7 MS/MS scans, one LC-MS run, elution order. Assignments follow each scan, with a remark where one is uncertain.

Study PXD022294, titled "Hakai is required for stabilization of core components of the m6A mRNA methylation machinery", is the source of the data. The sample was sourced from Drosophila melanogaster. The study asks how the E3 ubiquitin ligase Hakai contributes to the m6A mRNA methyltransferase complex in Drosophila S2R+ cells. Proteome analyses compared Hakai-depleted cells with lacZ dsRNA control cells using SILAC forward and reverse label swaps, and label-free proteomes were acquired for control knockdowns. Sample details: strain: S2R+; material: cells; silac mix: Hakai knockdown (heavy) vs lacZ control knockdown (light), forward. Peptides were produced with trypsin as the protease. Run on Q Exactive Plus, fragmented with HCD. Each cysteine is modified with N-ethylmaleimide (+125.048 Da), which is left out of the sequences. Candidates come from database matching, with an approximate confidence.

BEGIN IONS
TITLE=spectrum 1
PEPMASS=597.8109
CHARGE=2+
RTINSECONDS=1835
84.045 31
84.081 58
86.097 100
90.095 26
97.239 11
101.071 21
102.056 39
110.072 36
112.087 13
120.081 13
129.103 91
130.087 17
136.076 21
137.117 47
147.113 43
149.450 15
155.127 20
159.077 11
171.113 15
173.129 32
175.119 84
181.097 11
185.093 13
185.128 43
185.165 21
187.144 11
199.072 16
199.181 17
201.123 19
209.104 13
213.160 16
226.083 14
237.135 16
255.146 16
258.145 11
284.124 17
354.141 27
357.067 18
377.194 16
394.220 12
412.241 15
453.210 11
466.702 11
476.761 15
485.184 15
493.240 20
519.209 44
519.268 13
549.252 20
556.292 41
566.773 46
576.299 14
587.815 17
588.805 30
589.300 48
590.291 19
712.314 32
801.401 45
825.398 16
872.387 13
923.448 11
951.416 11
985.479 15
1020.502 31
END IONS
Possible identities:
- [+26.0157]-GGPRPGGFGGGPR	35%
Assigned peaks: 175.119 = y1 | 589.300 = parent-NH3(2+) | 801.401 = y9 | 556.292 = y12(2+) | 84.045 = b1 | 1020.502 = b12 | 588.805 = parent-H2O(2+) | 377.194 = b4-NH3 | 255.146 = y2-NH3 | 519.268 = y11-NH3(2+) | 120.081 = F immonium | 112.087 = R-NH3 immonium | 394.220 = b4 | 923.448 = b11

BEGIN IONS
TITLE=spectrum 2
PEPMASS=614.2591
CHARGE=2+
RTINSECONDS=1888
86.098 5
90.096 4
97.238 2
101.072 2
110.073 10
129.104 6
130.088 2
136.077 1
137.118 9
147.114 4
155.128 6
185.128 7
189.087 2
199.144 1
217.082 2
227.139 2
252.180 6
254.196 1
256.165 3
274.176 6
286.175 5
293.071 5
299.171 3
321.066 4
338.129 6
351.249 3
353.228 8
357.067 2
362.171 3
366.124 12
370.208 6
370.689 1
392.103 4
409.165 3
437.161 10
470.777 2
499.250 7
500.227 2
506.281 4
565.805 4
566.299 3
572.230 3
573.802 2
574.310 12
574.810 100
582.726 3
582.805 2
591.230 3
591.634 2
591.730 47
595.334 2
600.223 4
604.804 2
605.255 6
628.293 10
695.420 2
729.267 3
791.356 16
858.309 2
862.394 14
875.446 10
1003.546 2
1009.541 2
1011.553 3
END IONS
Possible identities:
- CHAYEEANR[+10.0083]	99%
Backbone bonds with an ion: 8 of 8 | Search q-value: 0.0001
Assigned peaks: 791.356 = y6 | 862.394 = y7 | 366.124 = b2 | 628.293 = y5 | 110.073 = H immonium | 437.161 = b3 | 499.250 = y4 | 185.128 = y1 | 605.255 = parent-H2O(2+) | 338.129 = a2 | 370.208 = y3 | 600.223 = b4 | 729.267 = b5 | 299.171 = y2 | 572.230 = a4 | 409.165 = a3 | 858.309 = b6 | 500.227 = y8(2+) | 136.077 = Y immonium

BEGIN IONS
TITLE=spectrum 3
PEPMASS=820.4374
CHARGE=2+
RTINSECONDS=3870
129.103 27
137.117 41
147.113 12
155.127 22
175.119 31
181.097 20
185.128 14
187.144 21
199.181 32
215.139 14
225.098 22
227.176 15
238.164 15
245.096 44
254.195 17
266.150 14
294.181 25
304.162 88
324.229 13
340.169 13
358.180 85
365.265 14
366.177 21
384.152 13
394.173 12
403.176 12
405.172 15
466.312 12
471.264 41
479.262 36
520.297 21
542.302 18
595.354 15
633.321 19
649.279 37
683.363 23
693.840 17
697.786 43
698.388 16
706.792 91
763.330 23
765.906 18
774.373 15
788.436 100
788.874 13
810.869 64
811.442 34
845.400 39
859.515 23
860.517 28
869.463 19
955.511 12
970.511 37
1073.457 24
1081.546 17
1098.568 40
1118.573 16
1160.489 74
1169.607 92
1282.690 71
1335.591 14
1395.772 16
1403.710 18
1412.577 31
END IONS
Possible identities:
- M[+15.9949]PILAQTSVYHEVK[+8.0142]	99%
Backbone bonds with an ion: 10 of 13 | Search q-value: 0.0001
Assigned peaks: 788.436 = parent-CH4SO(2+) | 1169.607 = y10 | 358.180 = b3 | 1282.690 = y11 | 245.096 = b2 | 137.117 = y1-H2O | 471.264 = b4 | 1098.568 = y9 | 970.511 = y8 | 294.181 = b3-CH4SO | 683.363 = y5 | 155.127 = y1 | 366.177 = int HEV | 520.297 = y4 | 181.097 = b2-CH4SO | 869.463 = y7 | 542.302 = b5 | 254.195 = y2 | 693.840 = b12(2+) | 1081.546 = y9-NH3 | 1395.772 = y12 | 698.388 = y12(2+) | 340.169 = b3-H2O | 324.229 = int PIL

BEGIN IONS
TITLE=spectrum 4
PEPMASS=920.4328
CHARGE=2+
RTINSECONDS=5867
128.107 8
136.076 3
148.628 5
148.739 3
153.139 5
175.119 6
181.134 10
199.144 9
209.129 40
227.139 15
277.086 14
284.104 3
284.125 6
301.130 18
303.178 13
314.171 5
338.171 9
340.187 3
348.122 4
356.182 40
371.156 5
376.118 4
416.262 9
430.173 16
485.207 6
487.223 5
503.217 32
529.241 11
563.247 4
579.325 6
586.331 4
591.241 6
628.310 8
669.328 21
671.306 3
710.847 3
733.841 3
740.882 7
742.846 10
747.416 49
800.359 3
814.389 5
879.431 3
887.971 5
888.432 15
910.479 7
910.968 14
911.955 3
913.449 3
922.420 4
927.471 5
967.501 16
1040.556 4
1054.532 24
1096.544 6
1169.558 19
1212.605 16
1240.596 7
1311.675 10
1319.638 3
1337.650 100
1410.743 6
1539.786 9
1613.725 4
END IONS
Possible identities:
- [+42.0106]-LAEM[+15.9949]PADSGYPAYLGAR	75%
Assigned peaks: 1337.650 = y13 | 747.416 = y7 | 209.129 = b2-H2O | 356.182 = b3 | 503.217 = b4 | 1054.532 = y10 | 669.328 = y13(2+) | 1169.558 = y11 | 967.501 = y9 | 888.432 = parent-CH4SO(2+) | 227.139 = b2 | 277.086 = int EM[+15.9949] | 303.178 = y3 | 742.846 = y14(2+) | 199.144 = a2 | 338.171 = b3-H2O | 416.262 = y4 | 128.107 = a1 | 910.479 = y8 | 1240.596 = y12 | 485.207 = b4-H2O | 175.119 = y1 | 591.241 = int PADSGY | 284.125 = int PAD | 579.325 = y5 | 371.156 = int PADS | 1613.725 = y15 | 348.122 = int AEM[+15.9949] | 1319.638 = y13-H2O | 710.847 = y14-CH4SO(2+) | 733.841 = y14-H2O(2+) | 671.306 = b6 | 136.076 = Y immonium

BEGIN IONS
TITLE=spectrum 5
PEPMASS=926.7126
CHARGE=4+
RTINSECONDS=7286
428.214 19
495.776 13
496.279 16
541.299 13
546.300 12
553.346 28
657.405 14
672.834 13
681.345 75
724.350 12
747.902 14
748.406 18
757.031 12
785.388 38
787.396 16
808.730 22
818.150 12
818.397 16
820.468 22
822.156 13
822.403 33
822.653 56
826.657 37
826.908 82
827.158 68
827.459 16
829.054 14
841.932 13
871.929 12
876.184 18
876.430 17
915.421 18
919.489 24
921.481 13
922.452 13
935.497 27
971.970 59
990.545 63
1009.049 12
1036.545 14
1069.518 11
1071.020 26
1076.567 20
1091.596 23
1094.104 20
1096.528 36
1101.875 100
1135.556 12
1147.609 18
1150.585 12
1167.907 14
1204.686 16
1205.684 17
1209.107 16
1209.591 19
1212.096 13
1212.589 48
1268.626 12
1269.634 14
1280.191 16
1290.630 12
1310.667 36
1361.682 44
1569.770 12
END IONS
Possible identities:
- SLPTPPDSIVDYPLDNHTHQIPNNTDYNAAIIR picked at isotope +2	85%
Backbone bonds with an ion: 12 of 32 | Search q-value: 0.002
Assigned peaks: 1101.875 = y29(3+) | 681.345 = y12(2+) | 1361.682 = y12 | 935.497 = y8 | 820.468 = y7 | 876.184 = y31(4+) | 876.430 = y31(4+) M+1 | 496.279 = b5 | 1209.107 = y21(2+) | 657.405 = y6 | 1036.545 = y9 | 1167.907 = y31(3+) | 672.834 = y12-NH3(2+) | 922.452 = b17-H2O(2+) | 1135.556 = y30(3+) | 1290.630 = y22(2+) | 1150.585 = y10 | 1069.518 = y28(3+)

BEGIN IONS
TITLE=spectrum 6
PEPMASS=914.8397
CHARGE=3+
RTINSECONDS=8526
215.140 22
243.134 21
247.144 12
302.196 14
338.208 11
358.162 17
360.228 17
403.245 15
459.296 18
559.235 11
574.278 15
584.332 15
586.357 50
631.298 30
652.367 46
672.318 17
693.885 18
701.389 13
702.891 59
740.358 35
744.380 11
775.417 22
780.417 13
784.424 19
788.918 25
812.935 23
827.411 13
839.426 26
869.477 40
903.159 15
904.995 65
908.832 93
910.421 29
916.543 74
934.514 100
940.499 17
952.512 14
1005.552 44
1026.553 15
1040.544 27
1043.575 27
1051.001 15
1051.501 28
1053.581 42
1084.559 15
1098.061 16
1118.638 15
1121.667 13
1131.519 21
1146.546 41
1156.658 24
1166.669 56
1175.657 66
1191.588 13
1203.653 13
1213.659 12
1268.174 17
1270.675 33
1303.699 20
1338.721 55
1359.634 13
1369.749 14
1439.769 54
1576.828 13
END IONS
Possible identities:
- K[+8.0142]AETQNFLLLHTYGLAPSLYATFK[+8.0142]	99%
Backbone bonds with an ion: 14 of 23 | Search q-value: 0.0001
Assigned peaks: 934.514 = y8 | 908.832 = parent-H2O(3+) | 1175.657 = y11 | 904.995 = b16(2+) | 702.891 = b12(2+) | 1166.669 = b10 | 1338.721 = y12 | 1439.769 = y13 | 652.367 = b11(2+) | 1005.552 = y9 | 1053.581 = b9 | 869.477 = b15(2+) | 788.918 = y14(2+) | 812.935 = b14(2+) | 775.417 = b13-H2O(2+) | 784.424 = b13(2+) | 693.885 = b12-H2O(2+) | 940.499 = b8 | 1268.174 = y22(2+) | 403.245 = y3 | 1118.638 = y10 | 302.196 = y2 | 1576.828 = y14 | 827.411 = b7 | 1203.653 = y21(2+)

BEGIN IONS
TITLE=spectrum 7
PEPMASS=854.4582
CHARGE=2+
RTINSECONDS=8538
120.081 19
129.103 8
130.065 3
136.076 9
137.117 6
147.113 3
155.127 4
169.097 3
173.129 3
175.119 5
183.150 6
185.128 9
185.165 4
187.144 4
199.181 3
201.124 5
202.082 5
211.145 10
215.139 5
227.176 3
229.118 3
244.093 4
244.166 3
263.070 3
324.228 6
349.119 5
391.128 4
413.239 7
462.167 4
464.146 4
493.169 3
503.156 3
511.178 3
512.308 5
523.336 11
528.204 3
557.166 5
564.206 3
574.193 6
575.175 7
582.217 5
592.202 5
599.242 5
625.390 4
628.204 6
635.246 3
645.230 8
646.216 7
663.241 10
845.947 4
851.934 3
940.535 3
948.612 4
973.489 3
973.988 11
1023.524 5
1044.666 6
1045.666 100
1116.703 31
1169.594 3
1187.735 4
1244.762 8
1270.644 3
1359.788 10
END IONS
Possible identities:
- SNM[+15.9949]DGAAPPLLLVLDR[+10.0083]	99%
Backbone bonds with an ion: 11 of 15 | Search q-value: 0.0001
Assigned peaks: 1045.666 = y9 | 1116.703 = y10 | 523.336 = y9(2+) | 211.145 = int PL | 663.241 = b7 | 1359.788 = y13 | 185.128 = y1 | 645.230 = b7-H2O | 1244.762 = y12 | 575.175 = b6-NH3 | 413.239 = y3 | 646.216 = b7-NH3 | 574.193 = b6-H2O | 324.228 = int PLL | 183.150 = int PL-CO | 201.124 = int LD-CO | 592.202 = b6 | 512.308 = y4 | 599.242 = b7-CH4SO | 349.119 = b3 | 202.082 = b2 | 625.390 = y5 | 1187.735 = y11 | 464.146 = b4 | 948.612 = y8 | 845.947 = parent-NH3(2+) | 244.093 = int DGA | 391.128 = int M[+15.9949]DGA | 169.097 = int AP | 635.246 = a7 | 564.206 = a6 | 227.176 = int LL | 199.181 = int LL-CO | 528.204 = b6-CH4SO | 229.118 = int LD | 263.070 = int M[+15.9949]D | 503.156 = b5-H2O